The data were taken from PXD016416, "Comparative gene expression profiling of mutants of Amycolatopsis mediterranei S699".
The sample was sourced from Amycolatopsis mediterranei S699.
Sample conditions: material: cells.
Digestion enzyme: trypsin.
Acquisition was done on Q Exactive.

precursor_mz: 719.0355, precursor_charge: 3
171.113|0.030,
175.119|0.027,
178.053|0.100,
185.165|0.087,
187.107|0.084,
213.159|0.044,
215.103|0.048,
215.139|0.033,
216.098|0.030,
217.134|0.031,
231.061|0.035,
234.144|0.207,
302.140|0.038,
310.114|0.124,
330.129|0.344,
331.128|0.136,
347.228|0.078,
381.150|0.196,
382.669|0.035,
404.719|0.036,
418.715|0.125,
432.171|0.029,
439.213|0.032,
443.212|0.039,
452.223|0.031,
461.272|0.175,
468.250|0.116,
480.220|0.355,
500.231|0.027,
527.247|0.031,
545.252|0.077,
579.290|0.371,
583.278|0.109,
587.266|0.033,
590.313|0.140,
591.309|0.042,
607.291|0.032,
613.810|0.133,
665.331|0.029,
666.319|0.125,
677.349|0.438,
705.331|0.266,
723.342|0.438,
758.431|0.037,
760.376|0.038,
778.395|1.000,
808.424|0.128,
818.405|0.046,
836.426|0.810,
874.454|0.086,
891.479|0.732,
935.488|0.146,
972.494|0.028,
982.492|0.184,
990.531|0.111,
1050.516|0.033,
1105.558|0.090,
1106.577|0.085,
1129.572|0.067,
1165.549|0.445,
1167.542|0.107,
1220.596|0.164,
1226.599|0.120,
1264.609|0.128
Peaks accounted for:
y2+ +SK	234.144
y3+ +L	347.228
y4+ +N	461.272
y5+ +E	590.313
y6+ +S	677.349
y7+ +T	778.395
y8+ +I	891.479
y9+ +V	990.531
y10+ +D	1105.558
y11+ +D	1220.596
b3+ +DGH	310.114
b4+ +A	381.150
b5+ +V	480.220
b6+ +V	579.290
b7+ +S	666.319
b8+ +G	723.342
b9+ +L	836.426
b9++	418.715
b10+ +V	935.488
b10++	468.250
b11+ +D	1050.516
b12+ +D	1165.549
b12++	583.278
b13+ +V	1264.609
y7-H2O+	760.376
y8-NH3+	874.454
b8-H2O+	705.331
b9-H2O+	818.405
a5+	452.223
a9+	808.424
internal-AV	171.113
internal-LV-CO	185.165
internal-VS	187.107
internal-LV	213.159
internal-VD	215.103
internal-IT	215.139
internal-DD	231.061
internal-VDD	330.129
internal-TSEN	432.171
internal-LVDD	443.212
Putative peptide: DGHAVVSGLVDDVITSENLSK
Assignment confidence: firm, 99%
Formula: C91H151N25O35
Theoretical neutral mass: 2154.0804 Da
Precursor error: +2.0 ppm
Explained intensity: 84%
Backbone bonds with an ion: 17 of 20
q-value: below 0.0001
Protein: Molybdenum ABC transporter ATPase (RAM_08190, A0A9R0NT07)
Precursor neutral mass: 2154.085 Da
Residues the ladder does not order: D1-H3, S20-K21